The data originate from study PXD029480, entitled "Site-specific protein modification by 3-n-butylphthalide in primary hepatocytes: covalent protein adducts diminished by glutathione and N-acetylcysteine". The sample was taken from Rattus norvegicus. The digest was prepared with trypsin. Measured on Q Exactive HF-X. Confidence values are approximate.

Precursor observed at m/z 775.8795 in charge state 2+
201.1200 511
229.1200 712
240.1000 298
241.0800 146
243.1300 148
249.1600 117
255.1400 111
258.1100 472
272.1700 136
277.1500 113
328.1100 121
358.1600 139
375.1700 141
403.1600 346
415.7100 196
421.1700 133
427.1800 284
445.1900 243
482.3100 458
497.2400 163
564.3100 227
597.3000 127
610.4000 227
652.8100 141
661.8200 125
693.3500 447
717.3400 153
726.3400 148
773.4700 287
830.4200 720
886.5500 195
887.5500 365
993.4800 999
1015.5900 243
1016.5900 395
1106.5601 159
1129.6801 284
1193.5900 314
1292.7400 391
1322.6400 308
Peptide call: VEESIYHEFLER, 0.99
PTMs: none
Elemental formula: C70H103N17O23
Mass error: +2.0 ppm
Explained intensity: 54%
Bond coverage: 8 of 11
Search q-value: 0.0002
Neutral mass: 1549.744 Da
Order not shown by the fragments: F9-R12
Fragment annotation:
201.1200 511 a2+
229.1200 712 b2+
240.1000 298 unknown
241.0800 146 unknown
243.1300 148 unknown
249.1600 117 unknown
255.1400 111 unknown
258.1100 472 unknown
272.1700 136 unknown
277.1500 113 unknown
328.1100 121 unknown
358.1600 139 b3+
375.1700 141 unknown
403.1600 346 unknown
415.7100 196 y6++
421.1700 133 unknown
427.1800 284 b4-H2O+
445.1900 243 b4+
482.3100 458 unknown
497.2400 163 y7++
564.3100 227 y4+
597.3000 127 y9++
610.4000 227 unknown
652.8100 141 y10-H2O++
661.8200 125 y10++
693.3500 447 y5+
717.3400 153 y11-H2O++
726.3400 148 y11++
773.4700 287 unknown
830.4200 720 y6+
886.5500 195 unknown
887.5500 365 unknown
993.4800 999 y7+
1015.5900 243 unknown
1016.5900 395 unknown
1106.5601 159 y8+
1129.6801 284 unknown
1193.5900 314 y9+
1292.7400 391 unknown
1322.6400 308 y10+